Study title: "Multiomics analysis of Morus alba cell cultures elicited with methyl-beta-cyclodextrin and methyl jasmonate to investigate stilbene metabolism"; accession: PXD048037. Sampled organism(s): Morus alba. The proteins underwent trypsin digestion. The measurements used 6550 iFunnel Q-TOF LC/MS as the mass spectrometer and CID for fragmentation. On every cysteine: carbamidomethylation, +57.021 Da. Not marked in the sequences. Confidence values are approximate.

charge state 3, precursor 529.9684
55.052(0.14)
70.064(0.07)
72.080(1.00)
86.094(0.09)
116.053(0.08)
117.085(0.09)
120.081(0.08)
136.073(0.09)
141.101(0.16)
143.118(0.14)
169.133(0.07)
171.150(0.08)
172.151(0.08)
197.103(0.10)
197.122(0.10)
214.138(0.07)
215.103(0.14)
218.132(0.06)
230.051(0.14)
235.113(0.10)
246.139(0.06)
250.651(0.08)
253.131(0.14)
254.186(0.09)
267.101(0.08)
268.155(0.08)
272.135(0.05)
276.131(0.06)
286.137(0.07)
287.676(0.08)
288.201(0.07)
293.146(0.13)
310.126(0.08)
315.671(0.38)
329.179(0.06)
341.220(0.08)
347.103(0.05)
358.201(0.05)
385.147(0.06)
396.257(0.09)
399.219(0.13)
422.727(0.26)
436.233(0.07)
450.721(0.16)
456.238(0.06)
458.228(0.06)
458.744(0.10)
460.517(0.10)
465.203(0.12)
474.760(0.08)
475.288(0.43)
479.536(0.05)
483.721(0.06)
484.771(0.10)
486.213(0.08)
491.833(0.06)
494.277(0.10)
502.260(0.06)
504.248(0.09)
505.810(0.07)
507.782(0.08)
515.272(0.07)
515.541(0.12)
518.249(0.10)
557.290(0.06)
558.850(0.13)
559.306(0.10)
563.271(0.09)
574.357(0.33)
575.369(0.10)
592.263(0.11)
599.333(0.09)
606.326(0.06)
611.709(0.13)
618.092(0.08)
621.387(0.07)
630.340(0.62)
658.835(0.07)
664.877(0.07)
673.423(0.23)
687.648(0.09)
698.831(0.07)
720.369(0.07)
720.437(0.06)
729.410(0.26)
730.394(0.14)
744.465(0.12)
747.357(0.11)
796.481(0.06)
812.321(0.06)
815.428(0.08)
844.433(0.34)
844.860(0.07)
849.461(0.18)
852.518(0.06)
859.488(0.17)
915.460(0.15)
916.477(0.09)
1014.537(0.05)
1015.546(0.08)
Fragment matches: 475.288: y4+, 574.357: y5+, 287.676: y5++, 673.423: y6+, 744.465: y7+, 859.488: y8+, 559.306: b5+, 630.340: b6+, 315.671: b6++, 729.410: b7+, 844.433: b8+, 422.727: b8++, 915.460: b9+, 1014.537: b10+, 507.782: b10++, 197.103: b2-NH3+, 215.103: int(VD), 72.080: immonium V, 86.094: immonium L/I
Leading candidate: RGITMAVDAVVTNLK
Match probability: 0.99
Competing matches: none found
Molecular formula: C68H122N20O21S
Theoretical neutral mass: 1586.8814 Da
Precursor mass error: +1.2 ppm
Bond coverage: 7 of 14
Residues the ladder does not order: R1-M5, T12-K15